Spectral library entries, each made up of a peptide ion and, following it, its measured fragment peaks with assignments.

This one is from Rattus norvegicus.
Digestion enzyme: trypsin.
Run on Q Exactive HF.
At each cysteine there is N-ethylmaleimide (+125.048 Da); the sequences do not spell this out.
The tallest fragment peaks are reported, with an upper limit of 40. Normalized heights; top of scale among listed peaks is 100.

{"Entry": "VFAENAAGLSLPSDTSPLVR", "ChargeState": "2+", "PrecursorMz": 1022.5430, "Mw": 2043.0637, "peak_mz": [175.119, 183.148, 187.143, 219.149, 247.143, 315.129, 318.181, 342.130, 348.154, 386.164, 484.324, 516.235, 533.232, 544.240, 571.354, 587.279, 615.274, 632.301, 672.404, 686.312, 703.335, 743.338, 760.356, 775.828, 828.431, 943.446, 971.514, 991.507, 1084.602, 1086.591, 1096.439, 1171.630, 1284.710, 1341.737, 1412.772, 1483.807, 1486.644, 1550.645, 1597.867, 1598.836], "rel_int": [10, 4, 5, 7, 13, 9, 8, 7, 4, 6, 10, 4, 7, 6, 5, 7, 9, 9, 23, 5, 5, 4, 4, 4, 5, 4, 100, 4, 20, 4, 5, 60, 12, 47, 34, 10, 5, 6, 8, 5], "ion": ["y1+", "", "", "a2+", "b2+", "AEN internal", "b3+", "", "FAE internal", "AENA internal", "y4+", "", "", "b5-NH3+", "y5+", "", "b6-NH3+", "b6+", "y6+", "b7-NH3+", "b7+", "b8-NH3+", "b8+", "", "", "b10-NH3+", "y9+", "", "y10+", "", "", "y11+", "y12+", "y13+", "y14+", "y15+", "", "", "y16+", ""]}
P(correct): 99%

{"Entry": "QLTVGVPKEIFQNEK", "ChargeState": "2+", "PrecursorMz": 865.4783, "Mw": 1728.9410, "peak_mz": [129.102, 147.112, 196.144, 197.128, 214.155, 224.139, 226.154, 242.150, 258.143, 325.187, 326.170, 343.197, 361.226, 390.199, 397.242, 407.229, 424.255, 425.239, 481.276, 482.261, 499.287, 518.256, 566.804, 580.345, 615.348, 665.325, 694.380, 743.409, 744.901, 778.406, 856.477, 856.968, 907.451, 986.497, 1115.576, 1132.598, 1288.690, 1387.763, 1388.748, 1488.808], "rel_int": [17, 9, 7, 15, 31, 8, 6, 28, 12, 20, 9, 17, 6, 10, 8, 6, 10, 9, 16, 23, 8, 7, 11, 16, 8, 16, 8, 14, 8, 9, 15, 31, 7, 10, 13, 100, 28, 11, 7, 16], "ion": ["y1-H2O+", "y1+", "", "VP internal", "a2+", "b2-H2O+", "PK internal", "b2+", "y2-H2O+", "b3-H2O+", "b3-NH3+", "b3+", "", "y3+", "", "", "b4-H2O+", "b4-NH3+", "b5-H2O+", "b5-NH3+", "b5+", "y4+", "y9++", "b6-H2O+", "PKEIF internal", "y5+", "y12++", "PKEIFQ internal", "y13++", "y6+", "prec-H2O++", "prec-NH3++", "y7+", "", "y9-NH3+", "y9+", "y11+", "y12+", "", "y13+"]}
P(correct): 99%